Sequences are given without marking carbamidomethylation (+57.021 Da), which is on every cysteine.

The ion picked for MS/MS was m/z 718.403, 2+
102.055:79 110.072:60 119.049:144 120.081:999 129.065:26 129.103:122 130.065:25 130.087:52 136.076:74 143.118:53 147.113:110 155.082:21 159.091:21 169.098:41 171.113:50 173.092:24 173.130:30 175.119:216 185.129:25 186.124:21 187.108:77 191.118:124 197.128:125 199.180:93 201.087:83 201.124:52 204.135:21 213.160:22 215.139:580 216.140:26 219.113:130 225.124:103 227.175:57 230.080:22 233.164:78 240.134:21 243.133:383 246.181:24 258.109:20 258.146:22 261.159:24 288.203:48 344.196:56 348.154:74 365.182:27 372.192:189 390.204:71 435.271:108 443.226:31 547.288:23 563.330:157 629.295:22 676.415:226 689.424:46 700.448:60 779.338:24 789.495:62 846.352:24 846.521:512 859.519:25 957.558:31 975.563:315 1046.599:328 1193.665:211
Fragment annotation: 102.055 (a1), 120.081 (immonium F), 143.118 (GL-CO internal), 171.113 (GL internal), 173.092 (AE-CO internal), 175.119 (y1), 191.118 (FA-CO internal), 199.180 (LL-CO internal), 201.087 (AE internal), 215.139 (a2), 219.113 (FA internal), 225.124 (b2-H2O), 227.175 (LL internal), 233.164 (LF-CO internal), 243.133 (b2), 258.109 (AEG internal), 261.159 (LF internal), 288.203 (y2), 348.154 (FAE internal), 372.192 (b3-H2O), 390.204 (b3), 435.271 (y3), 443.226 (b4-H2O), 563.330 (y4), 629.295 (b6-H2O), 676.415 (y5), 789.495 (y6), 846.521 (y7), 957.558 (y8-H2O), 975.563 (y8), 1046.599 (y9), 1193.665 (y10)
ID: ELFAEGLLQFLR
Conf.: firm, 99%
Modified residues: none; Calculated monoisotopic mass: 1434.7871 Da; Explained intensity: 79%; Bonds covered: 10 of 11; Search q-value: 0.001; Source protein: Biogenesis of lysosome-related organelles complex 1 subunit 7 (SNAPIN, B5G4H7); Residues: 11-22; Residues the ladder does not order: E1-L2

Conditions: organism=Taeniopygia guttata. For digestion, trypsin was used. For these measurements the instrument was Q Exactive and fragmentation was done by HCD.